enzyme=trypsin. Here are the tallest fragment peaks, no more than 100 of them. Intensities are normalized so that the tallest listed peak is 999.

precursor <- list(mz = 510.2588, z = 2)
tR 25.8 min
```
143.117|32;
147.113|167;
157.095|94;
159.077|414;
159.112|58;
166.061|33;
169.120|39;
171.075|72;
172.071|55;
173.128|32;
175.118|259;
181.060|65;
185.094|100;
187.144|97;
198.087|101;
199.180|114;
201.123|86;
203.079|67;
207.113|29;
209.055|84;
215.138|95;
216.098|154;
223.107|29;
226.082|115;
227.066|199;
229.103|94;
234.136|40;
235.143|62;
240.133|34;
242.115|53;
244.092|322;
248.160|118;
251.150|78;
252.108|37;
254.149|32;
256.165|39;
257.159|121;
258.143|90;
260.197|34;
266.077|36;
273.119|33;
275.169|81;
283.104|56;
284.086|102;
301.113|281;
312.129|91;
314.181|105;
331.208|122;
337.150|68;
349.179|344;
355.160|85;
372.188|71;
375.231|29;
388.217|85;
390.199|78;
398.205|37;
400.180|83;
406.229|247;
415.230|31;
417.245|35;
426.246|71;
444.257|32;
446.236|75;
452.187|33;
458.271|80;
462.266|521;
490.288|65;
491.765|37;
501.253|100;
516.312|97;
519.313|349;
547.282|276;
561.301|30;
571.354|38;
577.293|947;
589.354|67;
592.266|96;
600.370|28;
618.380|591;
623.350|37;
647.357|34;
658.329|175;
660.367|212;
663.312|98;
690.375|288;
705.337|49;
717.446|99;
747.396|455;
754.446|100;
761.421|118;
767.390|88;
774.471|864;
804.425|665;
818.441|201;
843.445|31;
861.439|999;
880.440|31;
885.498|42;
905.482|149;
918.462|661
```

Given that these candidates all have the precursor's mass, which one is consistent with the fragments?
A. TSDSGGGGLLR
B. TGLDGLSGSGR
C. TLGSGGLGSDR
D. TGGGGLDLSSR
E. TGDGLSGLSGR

D, i.e. TGGGGLDLSSR.

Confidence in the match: near certain
Annotation:
861.439 y9
577.293 y5
804.425 y8
918.462 y10
462.266 y4
747.396 y7
159.077 b2
349.179 y3
690.375 y6
175.118 y1
216.098 b3
198.087 b3-18
501.253 prec-18^2
312.129 b5-18
201.123 LS internal
172.071 GGG internal
273.119 b4
444.257 y4-18
173.128 LS-28 internal
Probably mixed in: DQGVVLGTTK, charge 2, m/z 509.28; its peaks: y1 147.113, b2 244.092, y2 248.160, b3 301.113, b4 400.180, y4 406.229, y5 519.313, y6 618.380, y7 717.446, y8 774.471